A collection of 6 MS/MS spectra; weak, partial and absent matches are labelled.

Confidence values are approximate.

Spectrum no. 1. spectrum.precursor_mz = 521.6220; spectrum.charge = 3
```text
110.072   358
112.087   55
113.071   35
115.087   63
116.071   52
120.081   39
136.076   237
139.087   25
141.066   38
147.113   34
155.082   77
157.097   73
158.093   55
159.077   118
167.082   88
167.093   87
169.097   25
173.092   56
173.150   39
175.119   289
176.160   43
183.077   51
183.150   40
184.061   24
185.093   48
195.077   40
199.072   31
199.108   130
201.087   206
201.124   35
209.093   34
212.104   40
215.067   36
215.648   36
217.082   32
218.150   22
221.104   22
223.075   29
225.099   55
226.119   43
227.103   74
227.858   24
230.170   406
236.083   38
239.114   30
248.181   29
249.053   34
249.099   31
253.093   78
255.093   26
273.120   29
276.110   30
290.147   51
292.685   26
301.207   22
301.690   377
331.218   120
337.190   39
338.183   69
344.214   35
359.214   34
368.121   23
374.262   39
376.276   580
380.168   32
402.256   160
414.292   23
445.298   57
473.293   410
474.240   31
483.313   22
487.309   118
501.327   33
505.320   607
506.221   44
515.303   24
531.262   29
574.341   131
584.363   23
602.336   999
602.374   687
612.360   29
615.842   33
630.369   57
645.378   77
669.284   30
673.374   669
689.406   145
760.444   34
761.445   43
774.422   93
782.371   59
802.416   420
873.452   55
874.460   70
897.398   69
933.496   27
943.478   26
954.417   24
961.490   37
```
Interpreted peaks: 376.28 (y1+ +K[+229.1629]), 505.32 (y2+ +E), 602.37 (y3+ +P), 301.69 (y3++), 689.41 (y4+ +S), 760.44 (y5+ +A), 331.22 (b1+ +[+229.1629]-T), 402.26 (b2+ +A), 473.29 (b3+ +A), 602.34 (b4+ +E), 673.37 (b5+ +A), 802.42 (b6+ +E), 873.45 (b7+ +A), 487.31 (y2-H2O+), 584.36 (y3-H2O+), 292.69 (y3-H2O++), 374.26 (a2+), 445.30 (a3+), 574.34 (a4+), 645.38 (a5+), 774.42 (a6+), 141.07 (internal AS-H2O), 157.10 (internal SP-CO), 159.08 (internal AS), 167.08 (internal SP-H2O), 173.09 (internal AE-CO), 183.08 (internal AE-H2O), 185.09 (internal SP), 199.11 (internal PE-CO), 201.09 (internal AE), 209.09 (internal PE-H2O), 227.10 (internal PE), 230.17 (cleaved tag), 761.45 (y5+ iso1), 874.46 (b7+ iso1)
Proposed sequence: [+229.1629]-TAAEAEASPEK[+229.1629] with an M+1 precursor
Reliability: 0.99
Monoisotopic mass: 1560.8401 Da | Bonds covered: 10 of 10 | Precursor neutral mass: 1561.844 Da (M+1 peak)

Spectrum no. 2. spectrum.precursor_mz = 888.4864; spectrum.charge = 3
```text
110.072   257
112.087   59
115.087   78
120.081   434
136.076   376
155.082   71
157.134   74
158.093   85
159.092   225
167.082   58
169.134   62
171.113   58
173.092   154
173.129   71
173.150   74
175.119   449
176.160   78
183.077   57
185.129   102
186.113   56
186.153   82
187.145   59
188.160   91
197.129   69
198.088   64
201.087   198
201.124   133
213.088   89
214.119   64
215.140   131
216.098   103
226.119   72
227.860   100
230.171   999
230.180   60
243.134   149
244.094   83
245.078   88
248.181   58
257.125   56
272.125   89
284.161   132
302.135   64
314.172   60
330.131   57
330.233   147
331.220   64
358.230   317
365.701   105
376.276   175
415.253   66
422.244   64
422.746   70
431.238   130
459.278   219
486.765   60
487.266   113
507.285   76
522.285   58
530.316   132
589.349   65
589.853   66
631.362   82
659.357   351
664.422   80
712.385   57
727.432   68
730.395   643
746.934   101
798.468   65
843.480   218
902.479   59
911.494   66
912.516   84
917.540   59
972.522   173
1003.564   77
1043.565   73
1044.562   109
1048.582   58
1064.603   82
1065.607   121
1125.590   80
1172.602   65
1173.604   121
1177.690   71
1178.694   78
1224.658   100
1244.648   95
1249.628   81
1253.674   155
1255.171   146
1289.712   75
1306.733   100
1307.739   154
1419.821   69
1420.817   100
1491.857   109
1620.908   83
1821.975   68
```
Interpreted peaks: 175.12 (y1+ +R), 431.24 (y3+ +QQ), 917.54 (y5+ +K[+229.1629]E), 1064.60 (y6+ +F), 1177.69 (y7+ +I), 589.35 (y7++), 1306.73 (y8+ +E), 1419.82 (y9+ +I), 358.23 (b1+ +[+229.1629]-Q), 459.28 (b2+ +T), 530.32 (b3+ +A), 659.36 (b4+ +E), 730.40 (b5+ +A), 843.48 (b6+ +L), 972.52 (b7+ +E), 1043.57 (b8+ +A), 1172.60 (b9+ +E), 158.09 (y1-NH3+), 1289.71 (y8-NH3+), 712.39 (b5-H2O+), 330.23 (a1+), 631.36 (a4+), 272.13 (internal AEA), 302.14 (internal TAE), 314.17 (internal EAL), 330.13 (internal EAE), 112.09 (immonium R-NH3), 120.08 (immonium F), 230.17 (cleaved tag), 589.85 (y7++ iso1), 1044.56 (b8+ iso1), 1065.61 (y6+ iso1), 1173.60 (b9+ iso1), 1178.69 (y7+ iso1), 1307.74 (y8+ iso1), 1420.82 (y9+ iso1)
Proposed sequence: [+229.1629]-QTAEALEAEAIEIFK[+229.1629]EQQR with an M+1 precursor
Reliability: 0.99
Monoisotopic mass: 2661.4379 Da | Bonds covered: 16 of 18 | Precursor neutral mass: 2662.437 Da (M+1 peak)

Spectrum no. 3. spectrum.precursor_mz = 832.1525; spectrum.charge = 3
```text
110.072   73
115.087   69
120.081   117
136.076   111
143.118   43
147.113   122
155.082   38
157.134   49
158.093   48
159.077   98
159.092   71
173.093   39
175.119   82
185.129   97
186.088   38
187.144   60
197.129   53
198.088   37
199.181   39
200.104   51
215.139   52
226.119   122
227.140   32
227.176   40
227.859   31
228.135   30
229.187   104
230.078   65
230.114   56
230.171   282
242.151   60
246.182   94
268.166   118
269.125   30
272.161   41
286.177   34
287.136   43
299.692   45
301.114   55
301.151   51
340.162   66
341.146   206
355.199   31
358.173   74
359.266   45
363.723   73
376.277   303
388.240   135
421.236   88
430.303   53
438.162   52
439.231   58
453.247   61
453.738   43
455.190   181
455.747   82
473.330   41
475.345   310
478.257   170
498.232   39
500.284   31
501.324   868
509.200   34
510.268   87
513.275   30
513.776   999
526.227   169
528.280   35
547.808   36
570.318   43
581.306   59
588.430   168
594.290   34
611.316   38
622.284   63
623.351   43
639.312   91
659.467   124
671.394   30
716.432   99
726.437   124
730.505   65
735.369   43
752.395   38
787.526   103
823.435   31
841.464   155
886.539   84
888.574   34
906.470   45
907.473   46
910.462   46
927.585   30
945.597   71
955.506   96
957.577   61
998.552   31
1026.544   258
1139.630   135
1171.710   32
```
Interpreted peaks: 376.28 (y1+ +K[+229.1629]), 475.35 (y2+ +V), 588.43 (y3+ +I), 659.47 (y4+ +A), 730.51 (y5+ +A), 787.53 (y6+ +G), 888.57 (y7+ +T), 945.60 (y8+ +G), 159.08 (b2+ +SA), 272.16 (b3+ +L), 910.46 (b9+), 927.59 (y8-H2O+), 594.29 (b6-H2O+), 230.17 (cleaved tag)
Proposed sequence: SALPQDNALLATLAGLGTGAAIVK[+229.1629]
Reliability: 0.90
Monoisotopic mass: 2493.4369 Da | Bonds covered: 11 of 23 | Precursor neutral mass: 2493.436 Da

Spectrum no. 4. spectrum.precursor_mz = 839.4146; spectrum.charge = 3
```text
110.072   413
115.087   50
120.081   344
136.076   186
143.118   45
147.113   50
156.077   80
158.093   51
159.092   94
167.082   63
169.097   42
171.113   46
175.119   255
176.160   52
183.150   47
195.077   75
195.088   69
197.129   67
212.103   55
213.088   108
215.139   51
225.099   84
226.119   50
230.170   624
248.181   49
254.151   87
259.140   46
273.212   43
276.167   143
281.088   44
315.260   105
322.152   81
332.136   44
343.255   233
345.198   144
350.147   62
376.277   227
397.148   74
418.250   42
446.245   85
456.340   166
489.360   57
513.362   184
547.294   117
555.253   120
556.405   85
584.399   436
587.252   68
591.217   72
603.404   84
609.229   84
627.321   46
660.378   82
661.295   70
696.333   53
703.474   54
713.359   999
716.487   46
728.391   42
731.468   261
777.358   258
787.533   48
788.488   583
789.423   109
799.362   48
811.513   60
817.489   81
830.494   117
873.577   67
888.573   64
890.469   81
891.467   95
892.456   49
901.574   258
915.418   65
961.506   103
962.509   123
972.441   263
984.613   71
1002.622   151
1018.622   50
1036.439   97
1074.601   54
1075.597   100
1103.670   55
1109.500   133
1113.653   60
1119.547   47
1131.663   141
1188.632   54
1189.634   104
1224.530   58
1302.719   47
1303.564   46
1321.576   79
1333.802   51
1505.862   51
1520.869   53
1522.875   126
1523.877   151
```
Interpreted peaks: 175.12 (y1+ +R), 276.17 (y2+ +T), 777.36 (y7+), 1036.44 (y10+ +GSD), 587.25 (y11++ +H), 343.26 (b1+ +[+229.1629]-L), 456.34 (b2+ +I), 513.36 (b3+ +G), 584.40 (b4+ +A), 731.47 (b5+ +F), 788.49 (b6+ +G), 901.57 (b7+ +L), 1002.62 (b8+ +T), 1131.66 (b9+ +E), 158.09 (y1-NH3+), 259.14 (y2-NH3+), 713.36 (y7-CH4SO+), 915.42 (y9-CH4SO+), 972.44 (y10-CH4SO+), 1109.50 (y11-CH4SO+), 555.25 (y11-CH4SO++), 1224.53 (y12-CH4SO+), 1321.58 (y13-CH4SO+), 984.61 (b8-H2O+), 1113.65 (b9-H2O+), 315.26 (a1+), 556.41 (a4+), 703.47 (a5+), 873.58 (a7+), 1103.67 (a9+), 226.12 (internal PAG), 350.15 (internal PN[+0.9840]H), 397.15 (internal N[+0.9840]HGS), 609.23 (internal PN[+0.9840]HGSD), 110.07 (immonium H), 120.08 (immonium F), 230.17 (cleaved tag)
Proposed sequence: [+229.1629]-LIGAFGLTEPN[+0.9840]HGSDPAGM[+15.9949]ETR
Reliability: 0.90
Monoisotopic mass: 2515.2216 Da | Bonds covered: 14 of 21 | Precursor neutral mass: 2515.222 Da

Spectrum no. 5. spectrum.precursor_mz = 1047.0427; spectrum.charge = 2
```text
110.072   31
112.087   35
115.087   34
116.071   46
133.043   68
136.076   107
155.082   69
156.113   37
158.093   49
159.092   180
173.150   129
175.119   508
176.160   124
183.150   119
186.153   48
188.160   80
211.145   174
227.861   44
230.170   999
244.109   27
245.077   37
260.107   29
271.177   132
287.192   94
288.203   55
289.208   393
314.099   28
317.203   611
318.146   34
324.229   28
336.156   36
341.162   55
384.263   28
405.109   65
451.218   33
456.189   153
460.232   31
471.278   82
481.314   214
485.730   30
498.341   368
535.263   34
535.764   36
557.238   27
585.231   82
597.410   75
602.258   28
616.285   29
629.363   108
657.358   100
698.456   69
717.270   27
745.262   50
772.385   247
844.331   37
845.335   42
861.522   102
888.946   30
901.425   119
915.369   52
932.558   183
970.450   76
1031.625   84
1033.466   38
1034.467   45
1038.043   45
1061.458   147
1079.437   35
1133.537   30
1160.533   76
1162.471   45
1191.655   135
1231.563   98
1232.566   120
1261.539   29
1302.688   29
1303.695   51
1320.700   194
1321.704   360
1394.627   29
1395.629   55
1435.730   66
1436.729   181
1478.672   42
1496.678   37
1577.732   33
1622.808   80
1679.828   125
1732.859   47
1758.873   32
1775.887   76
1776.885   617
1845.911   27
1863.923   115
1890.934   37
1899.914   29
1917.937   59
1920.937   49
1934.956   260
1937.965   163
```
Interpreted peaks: 175.12 (y1+ +R), 288.20 (y2+ +I), 498.34 (y4+ +PL), 597.41 (y5+ +V), 698.46 (y6+ +T), 861.52 (y7+ +Y), 932.56 (y8+ +A), 1031.63 (y9+ +V), 1191.66 (y10+ +C[+57.0215]), 1320.70 (y11+ +E), 1435.73 (y12+ +D), 1775.89 (y15+ +PGW), 317.20 (b1+ +[+229.1629]-S), 471.28 (b3+ +PG), 657.36 (b4+ +W), 772.39 (b5+ +D), 901.43 (b6+ +E), 1061.46 (b7+ +C[+57.0215]), 1160.53 (b8+ +V), 1231.56 (b9+ +A), 1394.63 (b10+ +Y), 158.09 (y1-NH3+), 271.18 (y2-NH3+), 384.26 (y3-NH3+), 481.31 (y4-NH3+), 1302.69 (y11-H2O+), 289.21 (a1+), 629.36 (a4+), 1033.47 (a7+), 155.08 (internal PG), 183.15 (internal PL-CO), 211.15 (internal PL), 244.11 (internal GW), 245.08 (internal DE), 260.11 (internal C[+57.0215]V), 318.15 (internal AYT-H2O), 324.23 (internal PLI), 336.16 (internal AYT), 341.16 (internal PGW), 405.11 (internal DEC[+57.0215]), 456.19 (internal PGWD), 585.23 (internal PGWDE), 745.26 (internal PGWDEC[+57.0215]), 112.09 (immonium R-NH3), 133.04 (immonium C(cam)), 136.08 (immonium Y), 159.09 (immonium W), 230.17 (cleaved tag), 1034.47 (a7+ iso1), 1232.57 (b9+ iso1), 1303.70 (y11-H2O+ iso1), 1321.70 (y11+ iso1), 1395.63 (b10+ iso1), 1436.73 (y12+ iso1), 1776.89 (y15+ iso1)
Proposed sequence: [+229.1629]-SPGWDEC[+57.0215]VAYTVPLIR with an M+1 precursor
Reliability: 0.99
Monoisotopic mass: 2091.0662 Da | Bonds covered: 13 of 15 | Precursor neutral mass: 2092.071 Da (M+1 peak)

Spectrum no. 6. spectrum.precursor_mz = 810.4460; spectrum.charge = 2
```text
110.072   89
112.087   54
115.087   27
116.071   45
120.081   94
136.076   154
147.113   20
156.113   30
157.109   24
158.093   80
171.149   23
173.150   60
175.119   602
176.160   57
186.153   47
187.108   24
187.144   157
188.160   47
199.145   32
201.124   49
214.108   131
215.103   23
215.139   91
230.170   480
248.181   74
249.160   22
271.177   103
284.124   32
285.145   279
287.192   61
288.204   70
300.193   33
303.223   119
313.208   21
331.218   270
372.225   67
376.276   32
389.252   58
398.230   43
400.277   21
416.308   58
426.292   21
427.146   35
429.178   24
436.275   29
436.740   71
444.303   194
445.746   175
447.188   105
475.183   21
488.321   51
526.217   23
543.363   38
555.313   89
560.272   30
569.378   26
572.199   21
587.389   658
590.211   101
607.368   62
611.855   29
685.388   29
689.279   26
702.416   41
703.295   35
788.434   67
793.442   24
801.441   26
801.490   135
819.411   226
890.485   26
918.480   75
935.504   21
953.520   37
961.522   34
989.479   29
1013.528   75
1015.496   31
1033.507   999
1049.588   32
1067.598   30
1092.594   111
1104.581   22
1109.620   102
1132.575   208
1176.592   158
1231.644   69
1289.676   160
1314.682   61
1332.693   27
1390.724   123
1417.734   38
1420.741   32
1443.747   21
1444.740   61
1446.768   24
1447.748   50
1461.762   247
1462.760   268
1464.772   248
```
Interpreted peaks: 175.12 (y1+ +R), 288.20 (y2+ +I), 389.25 (y3+ +T), 488.32 (y4+ +V), 587.39 (y5+ +V), 702.42 (y6+ +D), 801.49 (y7+ +V), 1013.53 (y9+ +D[-18.0106]D), 1176.59 (y10+ +Y), 1289.68 (y11+ +L), 331.22 (b1+ +[+229.1629]-T), 444.30 (b2+ +L), 607.37 (b3+ +Y), 819.41 (b5+ +D[-18.0106]D), 918.48 (b6+ +V), 1033.51 (b7+ +D), 1132.58 (b8+ +V), 1231.64 (b9+ +V), 1332.69 (b10+ +T), 157.11 (y1-H2O+), 158.09 (y1-NH3+), 271.18 (y2-NH3+), 372.23 (y3-NH3+), 569.38 (y5-H2O+), 685.39 (y6-NH3+), 426.29 (b2-H2O+), 1015.50 (b7-H2O+), 1314.68 (b10-H2O+), 303.22 (a1+), 416.31 (a2+), 890.49 (a6+), 1104.58 (a8+), 801.44 (prec-H2O++), 171.15 (internal VV-CO), 187.11 (internal DV-CO), 187.14 (internal TI-CO), 199.15 (internal VV), 201.12 (internal VT), 215.10 (internal DV), 215.14 (internal TI), 300.19 (internal VVT), 427.15 (internal D[-18.0106]DVD), 475.18 (internal YD[-18.0106]DV), 112.09 (immonium R-NH3), 136.08 (immonium Y), 230.17 (cleaved tag)
Proposed sequence: [+229.1629]-TLYD[-18.0106]DVDVVTIR
Reliability: 0.45
Also possible: [+229.1629]-TLYDD[-18.0106]VDVVTIR (confidence 0.45)
These differ only in where the modification sits.
Precursor neutral mass: 1618.877 Da

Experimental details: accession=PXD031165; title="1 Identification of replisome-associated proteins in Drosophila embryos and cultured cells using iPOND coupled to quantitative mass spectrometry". The biological material was derived from Drosophila melanogaster. Conditions of this sample: extract: iPOND streptavidin pull-down of EdU-labelled nascent chromatin; multiplexed conditions: EdU pulse and thymidine chase replicates. The digestion used trypsin. Fragmentation: HCD.